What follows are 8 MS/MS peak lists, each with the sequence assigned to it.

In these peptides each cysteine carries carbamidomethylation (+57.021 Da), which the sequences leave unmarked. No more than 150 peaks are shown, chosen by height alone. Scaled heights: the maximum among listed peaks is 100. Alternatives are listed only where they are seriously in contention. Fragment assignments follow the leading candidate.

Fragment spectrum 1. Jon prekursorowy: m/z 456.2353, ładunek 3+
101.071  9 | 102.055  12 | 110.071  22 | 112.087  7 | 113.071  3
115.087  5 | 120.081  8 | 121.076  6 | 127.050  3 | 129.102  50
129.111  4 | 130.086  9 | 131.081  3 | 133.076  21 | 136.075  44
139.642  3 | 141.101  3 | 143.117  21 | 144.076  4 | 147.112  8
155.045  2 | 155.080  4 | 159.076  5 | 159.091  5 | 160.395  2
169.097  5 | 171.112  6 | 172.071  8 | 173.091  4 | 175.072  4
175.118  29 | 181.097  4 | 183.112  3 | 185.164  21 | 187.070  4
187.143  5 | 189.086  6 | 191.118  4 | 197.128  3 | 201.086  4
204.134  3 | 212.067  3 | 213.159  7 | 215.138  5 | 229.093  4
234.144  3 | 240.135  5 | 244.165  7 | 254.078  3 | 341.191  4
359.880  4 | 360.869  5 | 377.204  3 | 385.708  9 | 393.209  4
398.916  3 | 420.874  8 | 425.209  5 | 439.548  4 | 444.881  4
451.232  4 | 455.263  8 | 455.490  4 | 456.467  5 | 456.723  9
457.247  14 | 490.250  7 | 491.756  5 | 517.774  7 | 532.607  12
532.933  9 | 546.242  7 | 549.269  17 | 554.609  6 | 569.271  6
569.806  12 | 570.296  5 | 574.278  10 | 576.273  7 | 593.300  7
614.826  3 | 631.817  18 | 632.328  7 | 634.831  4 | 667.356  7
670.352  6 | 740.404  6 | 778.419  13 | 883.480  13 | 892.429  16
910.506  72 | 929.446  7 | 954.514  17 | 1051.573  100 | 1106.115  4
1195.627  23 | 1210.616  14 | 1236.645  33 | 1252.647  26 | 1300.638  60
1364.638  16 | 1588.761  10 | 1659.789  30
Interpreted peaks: y1+ +R (175.118), y6++ (385.708), y7+ +L (883.480), y8+ +A (954.514), y9+ +P (1051.573), y10++ +S (569.806), y11+ +G (1195.627), y12+ +G (1252.647), b2+ +NG (172.071), b3+ +G (229.093), y9-NH3++ (517.774), b2-NH3+ (155.045), b3-NH3+ (212.067), a2+ (144.076), immonium R-NH3 (112.087)
Candidate sequences:
* NGGSPALNNNPRR (confidence 99%)
Error: -1.5 ppm
Explained intensity: 23%
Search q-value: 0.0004
From protein: Phospholipid phosphatase 3 (PLPP3, O14495)
Location: 16-28

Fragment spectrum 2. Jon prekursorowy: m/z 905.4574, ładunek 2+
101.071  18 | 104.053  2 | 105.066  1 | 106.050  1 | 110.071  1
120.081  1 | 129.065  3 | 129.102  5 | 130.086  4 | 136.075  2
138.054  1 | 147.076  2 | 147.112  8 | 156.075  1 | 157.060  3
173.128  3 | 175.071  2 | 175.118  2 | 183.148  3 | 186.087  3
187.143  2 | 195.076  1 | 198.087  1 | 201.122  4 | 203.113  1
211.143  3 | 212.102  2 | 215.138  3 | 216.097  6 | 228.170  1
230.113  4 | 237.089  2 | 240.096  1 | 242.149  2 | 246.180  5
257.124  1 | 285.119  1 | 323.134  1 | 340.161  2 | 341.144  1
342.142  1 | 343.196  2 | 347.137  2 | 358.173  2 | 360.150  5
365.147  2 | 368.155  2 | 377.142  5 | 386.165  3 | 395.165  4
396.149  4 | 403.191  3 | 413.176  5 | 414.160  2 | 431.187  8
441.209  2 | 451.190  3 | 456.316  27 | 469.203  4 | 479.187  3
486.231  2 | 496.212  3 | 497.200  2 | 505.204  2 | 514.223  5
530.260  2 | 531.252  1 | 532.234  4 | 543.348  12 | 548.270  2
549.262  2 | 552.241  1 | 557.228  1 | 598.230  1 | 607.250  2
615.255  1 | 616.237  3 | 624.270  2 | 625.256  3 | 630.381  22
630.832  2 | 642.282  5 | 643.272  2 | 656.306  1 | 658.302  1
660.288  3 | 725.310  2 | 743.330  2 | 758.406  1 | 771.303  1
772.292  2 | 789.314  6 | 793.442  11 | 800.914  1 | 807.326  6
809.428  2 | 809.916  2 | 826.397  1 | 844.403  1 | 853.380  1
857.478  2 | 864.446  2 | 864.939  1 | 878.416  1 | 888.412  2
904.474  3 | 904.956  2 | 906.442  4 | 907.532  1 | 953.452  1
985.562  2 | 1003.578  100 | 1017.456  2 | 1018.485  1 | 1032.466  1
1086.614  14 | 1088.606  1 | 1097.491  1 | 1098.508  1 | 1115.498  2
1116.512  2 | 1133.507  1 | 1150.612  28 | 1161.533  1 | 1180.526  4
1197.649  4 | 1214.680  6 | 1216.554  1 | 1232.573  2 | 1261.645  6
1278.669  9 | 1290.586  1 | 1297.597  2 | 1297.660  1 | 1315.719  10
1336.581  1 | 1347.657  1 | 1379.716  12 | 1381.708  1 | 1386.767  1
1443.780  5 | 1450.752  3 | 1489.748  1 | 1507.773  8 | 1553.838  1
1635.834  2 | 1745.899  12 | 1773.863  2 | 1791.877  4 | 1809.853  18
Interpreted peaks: y1+ +K (147.112), y2+ +V (246.180), y4+ +PI (456.316), y5+ +S (543.348), y6+ +S (630.381), y7+ +Y (793.442), y9+ +PL (1003.578), y10+ +M[+15.9949] (1150.612), y11+ +Q (1278.669), y12+ +T (1379.716), y13+ +A (1450.752), y14+ +G (1507.773), y15+ +Q (1635.834), b2+ +SS (175.071), b4+ +QG (360.150), b5+ +A (431.187), b6+ +T (532.234), b7+ +Q (660.288), b8+ +M[+15.9949] (807.326), b10+ +PL (1017.456), b11+ +Y (1180.526), y1-H2O+ (129.102), y1-NH3+ (130.086), y2-H2O+ (228.170), y9-H2O+ (985.562), y10-CH4SO+ (1086.614), y11-CH4SO+ (1214.680), y11-NH3+ (1261.645), y11-H2O++ (630.832), y12-CH4SO+ (1315.719), y14-CH4SO+ (1443.780), b2-H2O+ (157.060), b3-H2O+ (285.119), b4-H2O+ (342.142), b5-H2O+ (413.176), b5-NH3+ (414.160), b6-H2O+ (514.223), b7-H2O+ (642.282), b8-CH4SO+ (743.330), b8-H2O+ (789.314), b13-CH4SO+ (1290.586), b13-H2O+ (1336.581), a2+ (147.076), a5+ (403.191), GA internal (129.065), PL-CO internal (183.148), QG internal (186.087), SQ-H2O internal (198.087), PL internal (211.143), TQ-H2O internal (212.102), SQ internal (216.097), TQ internal (230.113), QGA internal (257.124), QGAT internal (358.173), PLYSS internal (548.270), immonium Q (101.071), immonium M (104.053), immonium Y (136.075)
Candidate sequences:
* SSQGATQM[+15.9949]PLYSSPIVK (confidence 99%)
Error: +1.3 ppm
Explained intensity: 69%
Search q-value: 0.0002
From protein: Hormone-sensitive lipase (LIPE, Q05469)
Location: 950-966

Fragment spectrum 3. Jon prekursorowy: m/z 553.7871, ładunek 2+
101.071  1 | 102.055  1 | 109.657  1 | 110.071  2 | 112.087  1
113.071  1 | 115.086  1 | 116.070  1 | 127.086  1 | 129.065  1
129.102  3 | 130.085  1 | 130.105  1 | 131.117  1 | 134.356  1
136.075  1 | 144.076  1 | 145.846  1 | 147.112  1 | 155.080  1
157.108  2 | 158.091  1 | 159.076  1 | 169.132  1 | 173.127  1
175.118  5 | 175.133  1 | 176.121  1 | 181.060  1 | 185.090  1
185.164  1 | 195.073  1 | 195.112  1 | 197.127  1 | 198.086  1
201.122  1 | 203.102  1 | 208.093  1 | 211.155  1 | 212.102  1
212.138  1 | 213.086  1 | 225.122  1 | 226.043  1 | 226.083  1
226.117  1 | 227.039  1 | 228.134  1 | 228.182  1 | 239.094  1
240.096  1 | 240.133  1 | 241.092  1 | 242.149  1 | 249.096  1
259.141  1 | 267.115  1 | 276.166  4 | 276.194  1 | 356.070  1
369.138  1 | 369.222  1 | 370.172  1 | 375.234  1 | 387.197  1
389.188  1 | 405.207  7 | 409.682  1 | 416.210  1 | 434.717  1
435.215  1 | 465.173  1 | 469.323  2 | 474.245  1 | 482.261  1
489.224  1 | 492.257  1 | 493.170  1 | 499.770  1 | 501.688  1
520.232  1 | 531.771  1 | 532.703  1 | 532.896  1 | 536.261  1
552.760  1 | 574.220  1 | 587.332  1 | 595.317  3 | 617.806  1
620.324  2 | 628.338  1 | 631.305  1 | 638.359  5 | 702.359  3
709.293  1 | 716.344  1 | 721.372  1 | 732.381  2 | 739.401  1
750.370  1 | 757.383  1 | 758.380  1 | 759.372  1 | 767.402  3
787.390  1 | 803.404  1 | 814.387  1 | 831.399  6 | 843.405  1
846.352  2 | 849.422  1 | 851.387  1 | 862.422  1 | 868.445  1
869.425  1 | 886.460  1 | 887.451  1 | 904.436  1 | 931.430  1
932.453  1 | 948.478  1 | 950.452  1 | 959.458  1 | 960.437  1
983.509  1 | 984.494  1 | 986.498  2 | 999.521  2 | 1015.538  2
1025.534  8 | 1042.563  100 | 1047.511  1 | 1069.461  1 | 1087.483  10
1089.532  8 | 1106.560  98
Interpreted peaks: y1+ +R (175.118), y2+ +T (276.166), y3+ +E (405.207), y4+ +D (520.232), y7+ +AM[+15.9949]I (851.387), y8+ +V (950.452), b4+ (474.245), b5+ +I (587.332), b6+ +D (702.359), b7+ +E (831.399), b8+ +T (932.453), y1-H2O+ (157.108), y1-NH3+ (158.091), y2-NH3+ (259.141), y3-H2O+ (387.197), y7-CH4SO+ (787.390), y8-CH4SO+ (886.460), b6-CH4SO+ (638.359), b7-CH4SO+ (767.402), b8-CH4SO+ (868.445), a2+ (228.182), a7+ (803.404), prec+ (1106.560), immonium E (102.055), immonium R-NH3 (112.087), y1+ isotope (176.121)
Candidate sequences:
* RVAM[+15.9949]IDETR (confidence 90%)
Error: +4.2 ppm
Explained intensity: 43%
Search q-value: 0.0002
From protein: MICOS complex subunit MIC60 (IMMT, Q16891)
Location: 644-652

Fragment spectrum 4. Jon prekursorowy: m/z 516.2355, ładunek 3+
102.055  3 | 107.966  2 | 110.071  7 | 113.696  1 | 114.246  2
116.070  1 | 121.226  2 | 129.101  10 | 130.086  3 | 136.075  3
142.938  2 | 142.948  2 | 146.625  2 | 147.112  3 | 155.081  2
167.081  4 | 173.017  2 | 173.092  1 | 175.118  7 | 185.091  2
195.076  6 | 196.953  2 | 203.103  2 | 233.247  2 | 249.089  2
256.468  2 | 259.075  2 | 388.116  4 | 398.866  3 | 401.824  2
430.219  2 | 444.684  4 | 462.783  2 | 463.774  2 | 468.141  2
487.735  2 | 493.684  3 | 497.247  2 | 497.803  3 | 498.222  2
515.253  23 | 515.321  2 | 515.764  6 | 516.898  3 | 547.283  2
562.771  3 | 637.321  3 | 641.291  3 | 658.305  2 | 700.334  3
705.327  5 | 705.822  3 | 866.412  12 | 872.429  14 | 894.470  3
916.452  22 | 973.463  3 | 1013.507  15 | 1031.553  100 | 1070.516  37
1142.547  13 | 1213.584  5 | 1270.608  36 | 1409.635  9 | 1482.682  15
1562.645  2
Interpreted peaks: y1+ +R (175.118), y6+ (658.305), y9+ +AQR (1013.507), y10+ +E (1142.547), y11+ +A (1213.584), y12+ +G (1270.608), y13++ +E (700.334), y6-NH3+ (641.291), y10-H2O++ (562.771), b2-H2O+ (259.075), a2+ (249.089), immonium E (102.055)
Candidate sequences:
* M[+15.9949]EGAEAQRPEEAGR (confidence 99%)
Error: +0.3 ppm
Explained intensity: 21%
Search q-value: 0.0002
From protein: Pentraxin-related protein PTX3 (PTX3, P26022)
Location: 134-147

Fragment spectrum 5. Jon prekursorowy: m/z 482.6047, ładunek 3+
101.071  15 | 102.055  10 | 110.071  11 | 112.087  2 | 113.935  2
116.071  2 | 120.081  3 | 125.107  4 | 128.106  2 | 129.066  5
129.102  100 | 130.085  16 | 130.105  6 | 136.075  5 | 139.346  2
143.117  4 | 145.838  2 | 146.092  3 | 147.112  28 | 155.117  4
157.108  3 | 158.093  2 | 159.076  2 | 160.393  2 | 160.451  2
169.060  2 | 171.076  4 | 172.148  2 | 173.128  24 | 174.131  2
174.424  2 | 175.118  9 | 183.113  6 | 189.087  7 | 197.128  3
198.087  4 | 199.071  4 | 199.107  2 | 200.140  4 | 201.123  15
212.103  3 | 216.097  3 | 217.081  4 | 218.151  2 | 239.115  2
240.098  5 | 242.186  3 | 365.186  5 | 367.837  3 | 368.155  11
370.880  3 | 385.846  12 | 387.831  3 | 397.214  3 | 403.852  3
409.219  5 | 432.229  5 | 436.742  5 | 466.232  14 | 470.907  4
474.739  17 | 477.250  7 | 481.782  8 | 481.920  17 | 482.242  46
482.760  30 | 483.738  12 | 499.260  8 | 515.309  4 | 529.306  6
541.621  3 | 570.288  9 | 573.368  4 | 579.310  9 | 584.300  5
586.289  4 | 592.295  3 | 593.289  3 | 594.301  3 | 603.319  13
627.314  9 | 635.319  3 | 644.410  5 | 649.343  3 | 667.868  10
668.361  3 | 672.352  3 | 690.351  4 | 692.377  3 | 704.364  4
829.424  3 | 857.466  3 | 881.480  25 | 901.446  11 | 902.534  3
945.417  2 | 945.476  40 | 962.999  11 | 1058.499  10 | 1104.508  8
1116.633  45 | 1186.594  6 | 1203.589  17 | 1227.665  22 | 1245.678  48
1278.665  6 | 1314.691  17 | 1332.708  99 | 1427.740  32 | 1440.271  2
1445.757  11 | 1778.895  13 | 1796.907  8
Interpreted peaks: y1+ +K (147.112), y5+ (573.368), y6+ +A (644.410), y9++ +QEK (515.309), y10+ +S (1116.633), y11+ +E (1245.678), y12+ +S (1332.708), b2+ +LS (201.123), b10+ (1058.499), y1-H2O+ (129.102), y1-NH3+ (130.085), y11-H2O+ (1227.665), y12-H2O+ (1314.691), b2-H2O+ (183.113), a2+ (173.128), immonium Q (101.071), immonium E (102.055), y1-H2O+ isotope (130.105), a2+ isotope (174.131)
Candidate sequences:
* LSESQEKAANLKK (confidence 99%)
Error: +2.6 ppm
Explained intensity: 42%
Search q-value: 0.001
From protein: Utrophin (UTRN, P46939)
Location: 1120-1132

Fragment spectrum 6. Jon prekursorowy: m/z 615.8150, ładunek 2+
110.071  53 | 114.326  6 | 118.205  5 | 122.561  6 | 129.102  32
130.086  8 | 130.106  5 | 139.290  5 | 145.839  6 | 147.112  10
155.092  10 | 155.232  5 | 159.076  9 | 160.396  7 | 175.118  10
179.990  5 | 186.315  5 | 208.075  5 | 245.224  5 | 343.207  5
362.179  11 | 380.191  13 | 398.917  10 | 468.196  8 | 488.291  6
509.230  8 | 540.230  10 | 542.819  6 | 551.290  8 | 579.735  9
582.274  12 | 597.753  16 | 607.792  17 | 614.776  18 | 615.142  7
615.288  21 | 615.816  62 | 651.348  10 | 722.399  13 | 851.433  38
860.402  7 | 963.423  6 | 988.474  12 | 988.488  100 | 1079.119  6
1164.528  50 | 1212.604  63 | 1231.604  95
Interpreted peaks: y1+ +R (175.118), y4+ +KNA (488.291), y5+ +Y (651.348), y7+ +EA (851.433), y8+ +H (988.488), y9++ +L (551.290), b3+ +ELH (380.191), b4+ +E (509.230), b3-H2O+ (362.179), immonium H (110.071)
Candidate sequences:
* ELHEAYKNAR (confidence 99%)
Error: +0.1 ppm
Explained intensity: 31%
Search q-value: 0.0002
From protein: LIM and calponin homology domains-containing protein 1 (LIMCH1, Q9UPQ0)
Location: 425-434

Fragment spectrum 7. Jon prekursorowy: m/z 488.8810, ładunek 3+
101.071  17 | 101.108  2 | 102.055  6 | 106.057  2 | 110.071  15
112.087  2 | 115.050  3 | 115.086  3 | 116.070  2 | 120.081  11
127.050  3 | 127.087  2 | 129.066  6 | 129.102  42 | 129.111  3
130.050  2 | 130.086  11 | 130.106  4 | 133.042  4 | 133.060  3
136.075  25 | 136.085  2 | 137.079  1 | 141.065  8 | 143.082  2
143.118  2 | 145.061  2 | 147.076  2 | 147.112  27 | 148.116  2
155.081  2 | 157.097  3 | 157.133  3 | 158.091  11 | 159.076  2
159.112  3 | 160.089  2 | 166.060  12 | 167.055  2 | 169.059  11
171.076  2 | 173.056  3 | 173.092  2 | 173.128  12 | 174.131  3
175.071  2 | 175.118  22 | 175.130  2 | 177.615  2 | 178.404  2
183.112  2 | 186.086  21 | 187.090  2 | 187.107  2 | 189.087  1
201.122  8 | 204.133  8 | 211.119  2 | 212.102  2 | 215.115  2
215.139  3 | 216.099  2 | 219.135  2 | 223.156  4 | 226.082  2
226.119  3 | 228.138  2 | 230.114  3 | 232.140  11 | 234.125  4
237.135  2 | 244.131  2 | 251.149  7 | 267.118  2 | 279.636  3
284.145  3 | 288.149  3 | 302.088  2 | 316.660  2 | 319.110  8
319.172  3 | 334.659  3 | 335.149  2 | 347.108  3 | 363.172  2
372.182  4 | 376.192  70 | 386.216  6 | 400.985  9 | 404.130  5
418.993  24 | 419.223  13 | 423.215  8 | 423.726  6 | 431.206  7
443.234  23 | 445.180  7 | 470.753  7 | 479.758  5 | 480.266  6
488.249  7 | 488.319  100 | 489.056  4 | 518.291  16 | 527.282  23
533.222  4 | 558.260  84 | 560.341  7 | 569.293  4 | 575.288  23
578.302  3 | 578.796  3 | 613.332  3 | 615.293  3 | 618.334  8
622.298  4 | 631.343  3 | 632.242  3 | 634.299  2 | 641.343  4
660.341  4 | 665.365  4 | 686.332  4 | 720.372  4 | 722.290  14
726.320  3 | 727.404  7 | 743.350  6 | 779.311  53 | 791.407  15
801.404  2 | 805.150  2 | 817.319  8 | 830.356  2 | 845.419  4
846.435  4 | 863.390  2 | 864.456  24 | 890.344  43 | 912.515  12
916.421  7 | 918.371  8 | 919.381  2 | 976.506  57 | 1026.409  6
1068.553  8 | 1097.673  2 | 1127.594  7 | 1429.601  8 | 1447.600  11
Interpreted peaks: y1+ +K (147.112), b2+ +SL (201.122), b6+ (686.332), b7+ +G (743.350), y1-H2O+ (129.102), y1-NH3+ (130.086), y3-H2O++ (173.092), b2-H2O+ (183.112), b7-NH3+ (726.320), a2+ (173.128), immonium K (101.108), immonium E (102.055), y1+ isotope (148.116), a2+ isotope (174.131)
Candidate sequences:
* SLNEELGDEDSEK (confidence 90%)
Error: -3.5 ppm
Explained intensity: 10%
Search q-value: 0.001
From protein: Regulator of G-protein signaling 12 (RGS12, O14924)
Location: 879-891

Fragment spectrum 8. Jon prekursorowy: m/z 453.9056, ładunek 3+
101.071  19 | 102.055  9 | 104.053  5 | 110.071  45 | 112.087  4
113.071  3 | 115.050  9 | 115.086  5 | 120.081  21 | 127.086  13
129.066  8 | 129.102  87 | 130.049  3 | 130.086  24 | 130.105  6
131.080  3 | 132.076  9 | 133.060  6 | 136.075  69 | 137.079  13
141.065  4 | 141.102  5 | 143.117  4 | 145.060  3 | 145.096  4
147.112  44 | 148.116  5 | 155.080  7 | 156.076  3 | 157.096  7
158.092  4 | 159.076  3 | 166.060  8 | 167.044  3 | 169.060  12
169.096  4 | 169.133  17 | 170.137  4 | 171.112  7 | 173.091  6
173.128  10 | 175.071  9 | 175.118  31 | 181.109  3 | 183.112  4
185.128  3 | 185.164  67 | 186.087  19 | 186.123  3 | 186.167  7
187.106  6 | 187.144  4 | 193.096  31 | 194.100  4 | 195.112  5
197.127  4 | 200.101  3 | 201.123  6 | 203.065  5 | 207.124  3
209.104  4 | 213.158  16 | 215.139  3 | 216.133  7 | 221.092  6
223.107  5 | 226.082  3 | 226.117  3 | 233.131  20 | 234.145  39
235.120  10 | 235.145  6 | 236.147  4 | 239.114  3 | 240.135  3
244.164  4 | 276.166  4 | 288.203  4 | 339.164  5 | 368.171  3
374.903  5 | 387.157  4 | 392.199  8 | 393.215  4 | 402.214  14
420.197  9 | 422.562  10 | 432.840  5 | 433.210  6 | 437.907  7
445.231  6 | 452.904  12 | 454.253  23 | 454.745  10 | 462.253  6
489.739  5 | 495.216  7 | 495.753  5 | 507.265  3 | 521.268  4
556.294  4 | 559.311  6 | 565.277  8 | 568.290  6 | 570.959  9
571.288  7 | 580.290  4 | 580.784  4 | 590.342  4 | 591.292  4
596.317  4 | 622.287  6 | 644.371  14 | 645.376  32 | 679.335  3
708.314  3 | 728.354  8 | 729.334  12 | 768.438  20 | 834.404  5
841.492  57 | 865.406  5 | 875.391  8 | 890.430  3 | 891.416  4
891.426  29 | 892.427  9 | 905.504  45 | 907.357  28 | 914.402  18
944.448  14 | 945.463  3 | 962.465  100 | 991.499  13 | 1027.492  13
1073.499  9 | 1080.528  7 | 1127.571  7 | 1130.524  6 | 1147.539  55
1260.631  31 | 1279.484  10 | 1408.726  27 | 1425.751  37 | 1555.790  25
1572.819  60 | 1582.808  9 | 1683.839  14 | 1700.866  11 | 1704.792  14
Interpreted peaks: y1+ +K (147.112), y2+ +S (234.145), y4+ +LD (462.253), y5+ +E (591.292), y6+ +H (728.354), y7+ +H (865.406), y7++ (433.210), y8+ +P (962.465), y10+ +GQ (1147.539), y11+ +L (1260.631), b2+ +VL (213.158), y1-H2O+ (129.102), y1-NH3+ (130.086), y2-H2O+ (216.133), y4-NH3+ (445.231), y8-H2O+ (944.448), y9-NH3+ (1073.499), y10-NH3+ (1130.524), a2+ (185.164), GQPH internal (420.197), HELD internal (495.216), immonium Q (101.071), immonium E (102.055), immonium H (110.071), y1-H2O+ isotope (130.105), y1+ isotope (148.116), a2+ isotope (186.167)
Candidate sequences:
* VLGQPHHELDSK (confidence 99%)
Error: +0.5 ppm
Explained intensity: 34%
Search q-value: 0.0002
From protein: RNA-binding protein Musashi homolog 2 (MSI2, Q96DH6)
Location: 78-89

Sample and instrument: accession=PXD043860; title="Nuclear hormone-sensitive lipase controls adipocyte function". Material from Homo sapiens was analysed. Protease for the digest: trypsin. Run on Q Exactive. Charge deconvolution was applied to those fragments whose charge was readable.